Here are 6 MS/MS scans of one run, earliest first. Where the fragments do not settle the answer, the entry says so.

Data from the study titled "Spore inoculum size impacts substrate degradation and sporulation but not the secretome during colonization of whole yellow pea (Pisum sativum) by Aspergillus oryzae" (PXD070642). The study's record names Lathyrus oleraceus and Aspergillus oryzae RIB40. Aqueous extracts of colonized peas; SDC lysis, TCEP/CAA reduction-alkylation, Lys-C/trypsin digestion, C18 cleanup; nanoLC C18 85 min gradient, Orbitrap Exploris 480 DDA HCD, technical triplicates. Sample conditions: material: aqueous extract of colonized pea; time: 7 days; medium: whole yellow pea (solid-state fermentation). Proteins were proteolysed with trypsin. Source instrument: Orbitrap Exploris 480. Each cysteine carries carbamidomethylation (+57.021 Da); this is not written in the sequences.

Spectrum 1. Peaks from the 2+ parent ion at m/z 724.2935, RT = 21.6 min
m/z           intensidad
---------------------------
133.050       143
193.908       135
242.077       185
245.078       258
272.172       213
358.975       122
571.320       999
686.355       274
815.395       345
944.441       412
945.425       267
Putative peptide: GSDDEEEDPEVAR 0.90
Bonds covered: 4 of 12; From protein: Elongation factor 1-beta (AO090038000287, Q2U2W9); Location: 107-119; Taxon: Aspergillus oryzae
Assigned peaks: y5 (571.320); y6 (686.355); y7 (815.395); y8 (944.441); b3-H2O (242.077); int(DE) (245.078)

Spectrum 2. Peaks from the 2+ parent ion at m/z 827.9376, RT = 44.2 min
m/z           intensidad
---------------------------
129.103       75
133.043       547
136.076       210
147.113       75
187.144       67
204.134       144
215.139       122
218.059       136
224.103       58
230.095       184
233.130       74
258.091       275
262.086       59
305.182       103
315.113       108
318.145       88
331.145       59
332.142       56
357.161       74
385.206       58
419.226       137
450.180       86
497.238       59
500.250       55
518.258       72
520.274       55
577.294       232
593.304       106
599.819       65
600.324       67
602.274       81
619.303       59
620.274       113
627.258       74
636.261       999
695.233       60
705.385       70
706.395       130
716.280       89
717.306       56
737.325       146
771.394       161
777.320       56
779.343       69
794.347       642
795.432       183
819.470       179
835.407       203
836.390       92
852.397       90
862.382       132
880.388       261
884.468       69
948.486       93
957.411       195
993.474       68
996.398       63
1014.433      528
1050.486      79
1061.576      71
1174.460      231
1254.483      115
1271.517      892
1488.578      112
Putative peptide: SASPIHLLPM(+15.99)TASGQK selected as M+1 0.80; something else 0.20
Assigned peaks: y1 (147.113); y4 (419.226); y8 (835.407); y9 (948.486); y10 (1061.576); y11²⁺ (599.819); b6 (593.304); b7 (706.395); b8 (819.470); y1-H2O (129.103); y11²⁺+i (600.324)

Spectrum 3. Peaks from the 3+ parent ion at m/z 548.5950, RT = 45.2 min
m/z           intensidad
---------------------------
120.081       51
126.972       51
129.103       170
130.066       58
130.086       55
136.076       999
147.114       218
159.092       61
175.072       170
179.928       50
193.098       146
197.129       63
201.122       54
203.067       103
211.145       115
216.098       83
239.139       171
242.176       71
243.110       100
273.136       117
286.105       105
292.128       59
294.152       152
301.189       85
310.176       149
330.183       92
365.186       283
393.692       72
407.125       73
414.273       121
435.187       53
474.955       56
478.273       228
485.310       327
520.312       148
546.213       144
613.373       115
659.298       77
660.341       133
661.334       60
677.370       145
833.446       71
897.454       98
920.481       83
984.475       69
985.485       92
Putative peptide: DSTNQLSGYQALAM(+15.99)K selected as M+1 0.99
Bonds covered: 9 of 14; From protein: DNA, SC102 (AO090102000152, Q2UB14); Location: 146-160; Taxon: Aspergillus oryzae
Assigned peaks: y1 (147.114); y2 (294.152); y3 (365.186); y4 (478.273); y6 (677.370); y8 (897.454); y9 (984.475); b2 (203.067); b5 (546.213); b6 (659.298); y1-H2O (129.103); y1-NH3 (130.086); y3-CH4SO (301.189); y4-CH4SO (414.273); y5-CH4SO (485.310); y6-CH4SO (613.373); y6-NH3 (660.341); y9-CH4SO (920.481); y12-H2O²⁺ (661.334); b3-H2O (286.105); a2 (175.072); int(TN) (216.098); int(NQ) (243.110); int(YQ) (292.128); imm. Y (136.076); y9+i (985.485)

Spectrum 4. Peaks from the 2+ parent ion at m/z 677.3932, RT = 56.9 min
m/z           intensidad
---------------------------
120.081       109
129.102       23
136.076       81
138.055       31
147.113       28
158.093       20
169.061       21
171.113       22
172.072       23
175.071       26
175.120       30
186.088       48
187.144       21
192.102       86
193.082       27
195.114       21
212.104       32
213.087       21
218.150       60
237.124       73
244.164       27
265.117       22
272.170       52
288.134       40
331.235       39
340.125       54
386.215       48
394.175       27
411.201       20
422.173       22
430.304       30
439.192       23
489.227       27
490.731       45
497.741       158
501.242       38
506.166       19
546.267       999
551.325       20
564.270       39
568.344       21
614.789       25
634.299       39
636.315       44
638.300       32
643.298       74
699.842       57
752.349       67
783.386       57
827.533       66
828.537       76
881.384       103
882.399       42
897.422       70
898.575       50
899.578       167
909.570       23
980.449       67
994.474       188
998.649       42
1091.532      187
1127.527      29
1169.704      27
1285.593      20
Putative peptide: ANGNVAGNILVIAK 0.90
Bonds covered: 7 of 13; From protein: DNA, SC005 (AO090005001484, Q2UPW2); Location: 23-36; Taxon: Aspergillus oryzae
Assigned peaks: y1 (147.113); y2 (218.150); y3 (331.235); y4 (430.304); y8 (827.533); y9 (898.575); b2 (186.088); y1-H2O (129.102); b2-NH3 (169.061); b4-NH3 (340.125); b5-NH3 (439.192); a2 (158.093)

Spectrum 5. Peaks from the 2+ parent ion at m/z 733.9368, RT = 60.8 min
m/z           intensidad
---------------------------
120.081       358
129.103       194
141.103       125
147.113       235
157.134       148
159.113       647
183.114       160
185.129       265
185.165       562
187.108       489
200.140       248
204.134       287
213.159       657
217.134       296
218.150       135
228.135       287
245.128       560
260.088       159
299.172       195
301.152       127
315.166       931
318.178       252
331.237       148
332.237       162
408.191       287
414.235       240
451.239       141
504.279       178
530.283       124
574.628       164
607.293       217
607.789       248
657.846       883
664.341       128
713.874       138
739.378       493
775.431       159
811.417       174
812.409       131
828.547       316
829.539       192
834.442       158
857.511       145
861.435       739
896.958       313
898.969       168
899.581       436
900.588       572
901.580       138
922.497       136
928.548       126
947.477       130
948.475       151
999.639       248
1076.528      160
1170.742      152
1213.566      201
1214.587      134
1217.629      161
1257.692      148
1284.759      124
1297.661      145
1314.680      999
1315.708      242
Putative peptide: IANGNVAGNILVIAK 0.65; something else 0.35
Assigned peaks: y1 (147.113); y2 (218.150); y3 (331.237); b2 (185.129); b3 (299.172); b9 (811.417); y1-H2O (129.103); y2-H2O (200.140); a2 (157.134)

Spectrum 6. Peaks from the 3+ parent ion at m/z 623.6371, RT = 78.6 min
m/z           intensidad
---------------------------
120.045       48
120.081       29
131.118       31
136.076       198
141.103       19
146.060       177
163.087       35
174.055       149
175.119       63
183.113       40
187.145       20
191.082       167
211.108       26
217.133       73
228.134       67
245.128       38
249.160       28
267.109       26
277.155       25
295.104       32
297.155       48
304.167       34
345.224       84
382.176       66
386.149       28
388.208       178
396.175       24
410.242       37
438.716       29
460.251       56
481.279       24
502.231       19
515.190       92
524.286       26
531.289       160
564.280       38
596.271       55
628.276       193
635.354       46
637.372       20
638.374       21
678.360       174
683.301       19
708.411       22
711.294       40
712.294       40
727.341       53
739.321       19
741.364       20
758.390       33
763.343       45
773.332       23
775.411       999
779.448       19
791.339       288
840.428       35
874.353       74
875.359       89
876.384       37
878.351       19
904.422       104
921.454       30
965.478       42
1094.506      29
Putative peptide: TM(+15.99)HELYLW(+3.99)PFADAVR 0.85; something else 0.15
Bonds covered: 11 of 14; From protein: Probable beta-glucosidase A (bglA, Q2UUD6); Location: 225-239; Taxon: Aspergillus oryzae
Assigned peaks: y1 (175.119); y3 (345.224); y4 (460.251); y5 (531.289); y6 (678.360); y7 (775.411); y7²⁺ (388.208); y8 (965.478); b3 (386.149); b4 (515.190); b5 (628.276); b6 (791.339); b6²⁺ (396.175); b7 (904.422); b8 (1094.506); y7-NH3 (758.390); b5-CH4SO (564.280); b6-CH4SO (727.341); b6-H2O (773.332); b7-CH4SO (840.428); a6 (763.343); int(PF-CO) (217.133); int(PF) (245.128); int(LY-CO) (249.160); int(HE) (267.109); int(LY) (277.155); int(LW(+3.99)) (304.167); int(PFADA) (502.231); imm. F (120.081); imm. Y (136.076)